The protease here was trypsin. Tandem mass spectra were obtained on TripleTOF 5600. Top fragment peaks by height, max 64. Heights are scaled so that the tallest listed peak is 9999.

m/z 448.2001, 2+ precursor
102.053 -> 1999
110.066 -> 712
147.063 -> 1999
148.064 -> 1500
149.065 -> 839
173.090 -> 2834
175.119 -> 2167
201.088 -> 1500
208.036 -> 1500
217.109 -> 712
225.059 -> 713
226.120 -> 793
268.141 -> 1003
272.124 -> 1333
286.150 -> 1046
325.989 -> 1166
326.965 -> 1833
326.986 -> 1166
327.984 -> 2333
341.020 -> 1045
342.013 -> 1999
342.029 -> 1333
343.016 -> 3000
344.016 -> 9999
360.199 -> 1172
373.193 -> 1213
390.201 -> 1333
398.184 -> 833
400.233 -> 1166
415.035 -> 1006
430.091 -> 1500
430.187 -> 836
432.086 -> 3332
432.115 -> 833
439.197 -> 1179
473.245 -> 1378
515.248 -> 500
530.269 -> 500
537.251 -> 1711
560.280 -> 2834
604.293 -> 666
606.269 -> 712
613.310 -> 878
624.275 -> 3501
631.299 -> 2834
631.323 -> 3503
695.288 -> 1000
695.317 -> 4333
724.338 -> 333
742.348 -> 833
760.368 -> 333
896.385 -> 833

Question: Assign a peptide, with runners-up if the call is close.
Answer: AEASM[Oxidation]SQR - almost certain

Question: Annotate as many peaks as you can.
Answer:
y6	695.317
y5	624.275
a2	173.090
y5-CH4SO	560.280
y1	175.119
y4	537.251
b2	201.088
y4-CH4SO	473.245
b3	272.124
p-H2O 2+	439.197
y2-NH3	286.150
y5-H2O	606.269

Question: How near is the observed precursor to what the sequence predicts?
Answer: Compared with the calculated m/z (448.2005), the error amounts to -1.0 ppm.